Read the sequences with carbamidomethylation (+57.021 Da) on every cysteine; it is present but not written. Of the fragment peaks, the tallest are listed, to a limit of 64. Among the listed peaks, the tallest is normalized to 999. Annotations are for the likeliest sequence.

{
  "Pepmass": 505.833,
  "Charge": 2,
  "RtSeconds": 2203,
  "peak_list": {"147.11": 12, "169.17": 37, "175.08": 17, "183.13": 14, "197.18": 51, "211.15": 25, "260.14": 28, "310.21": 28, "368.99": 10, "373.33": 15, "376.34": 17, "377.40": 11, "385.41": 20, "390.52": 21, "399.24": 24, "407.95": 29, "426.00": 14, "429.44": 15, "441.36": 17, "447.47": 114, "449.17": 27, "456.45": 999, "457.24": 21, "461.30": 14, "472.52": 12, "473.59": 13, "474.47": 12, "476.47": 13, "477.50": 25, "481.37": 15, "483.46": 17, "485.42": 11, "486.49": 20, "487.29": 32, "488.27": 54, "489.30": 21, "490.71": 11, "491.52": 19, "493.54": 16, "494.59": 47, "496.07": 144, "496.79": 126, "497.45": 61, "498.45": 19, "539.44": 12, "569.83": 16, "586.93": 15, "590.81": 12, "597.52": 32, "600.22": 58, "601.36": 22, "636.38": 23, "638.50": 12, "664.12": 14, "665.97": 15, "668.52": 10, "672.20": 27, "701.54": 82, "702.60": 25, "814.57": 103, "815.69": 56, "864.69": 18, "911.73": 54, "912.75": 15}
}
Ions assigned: y(8)++ (456.45), precursor-H2O++ (496.79), y(8)-H2O++ (447.47), y(7)+ (814.57), y(6)+ (701.54), y(7)+ isotope (815.69), y(8)+ (911.73), b(2)+ (197.18), a(2)+ (169.17), y(7)++ (407.95), y(2)+ (260.14), b(3)+ (310.21), y(6)+ isotope (702.60), y(8)+ isotope (912.75)
Best hit: VPLTQVLLK
Certainty: confident, 99%
Alternatives: n/a
Mods: none
Chemical formula: C48H87N11O12
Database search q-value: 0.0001
Source protein: RNA helicase (Tb04.2H8.840, Q583X9)
Position in protein: 987-995
Measured neutral mass: 1009.651 Da

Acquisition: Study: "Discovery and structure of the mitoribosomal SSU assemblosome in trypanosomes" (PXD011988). In terms of species, the sample is from Trypanosoma brucei brucei TREU927. Sample details: strain: TREU927; material: affinity-purified mitoribosomal small subunit assembly intermediate. Protein cleavage by trypsin. The instrument was LTQ Orbitrap Elite. Low-resolution MS/MS; allow 0.5 m/z on fragment masses.